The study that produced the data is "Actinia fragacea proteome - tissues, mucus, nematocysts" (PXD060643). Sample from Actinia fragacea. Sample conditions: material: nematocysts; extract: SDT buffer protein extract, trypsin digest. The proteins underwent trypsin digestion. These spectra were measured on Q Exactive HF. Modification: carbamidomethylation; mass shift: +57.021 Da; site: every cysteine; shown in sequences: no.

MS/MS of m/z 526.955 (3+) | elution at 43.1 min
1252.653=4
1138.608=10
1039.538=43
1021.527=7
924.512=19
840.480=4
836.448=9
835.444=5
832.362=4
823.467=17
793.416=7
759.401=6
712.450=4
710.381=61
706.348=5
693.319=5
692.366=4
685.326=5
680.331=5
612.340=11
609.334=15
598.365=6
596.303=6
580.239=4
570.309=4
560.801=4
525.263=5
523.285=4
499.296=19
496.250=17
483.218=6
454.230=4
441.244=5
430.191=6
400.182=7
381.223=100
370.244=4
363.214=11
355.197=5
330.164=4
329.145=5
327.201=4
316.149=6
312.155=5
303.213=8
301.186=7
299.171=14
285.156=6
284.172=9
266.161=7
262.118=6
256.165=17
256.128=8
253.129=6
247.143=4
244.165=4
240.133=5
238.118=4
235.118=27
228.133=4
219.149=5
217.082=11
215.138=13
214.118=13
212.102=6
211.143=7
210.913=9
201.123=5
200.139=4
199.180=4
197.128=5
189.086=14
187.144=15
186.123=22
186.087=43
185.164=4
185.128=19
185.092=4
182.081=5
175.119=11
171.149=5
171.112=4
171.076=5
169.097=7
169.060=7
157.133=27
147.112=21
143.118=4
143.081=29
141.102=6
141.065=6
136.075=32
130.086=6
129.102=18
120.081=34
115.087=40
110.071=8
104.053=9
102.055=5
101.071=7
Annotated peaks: {"381.223": "y3", "710.381": "y6", "1039.538": "y9", "115.087": "a2", "143.081": "b2", "147.112": "y1", "924.512": "y8", "129.102": "y1-H2O", "496.250": "y4", "256.165": "b3", "823.467": "y7", "609.334": "y5", "299.171": "internal-IAN", "363.214": "y3-H2O", "1138.608": "y10", "284.172": "y2", "110.071": "Imm-H", "1021.527": "y9-H2O", "400.182": "internal-ANVD", "266.161": "y2-H2O", "430.191": "internal-NVDT", "285.156": "internal-ANV", "130.086": "y1-NH3", "316.149": "internal-VDT", "329.145": "internal-NVD", "441.244": "b5", "312.155": "internal-DTI-H2O", "1252.653": "y11", "327.201": "b4", "692.366": "y6-H2O", "330.164": "internal-DTI", "560.801": "y10-H2O²⁺", "523.285": "b6-NH3"}
Best hit: AAIANVDTITIDPHK (99%)
Calculated mass: 1577.8413 Da; Bonds covered: 13 of 14; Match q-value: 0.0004; Protein: Uncharacterized protein LOC116287357 (LOC116287357, A0A6P8H0D8); Observed mass: 1577.843 Da; Termini: one end was not made by the enzyme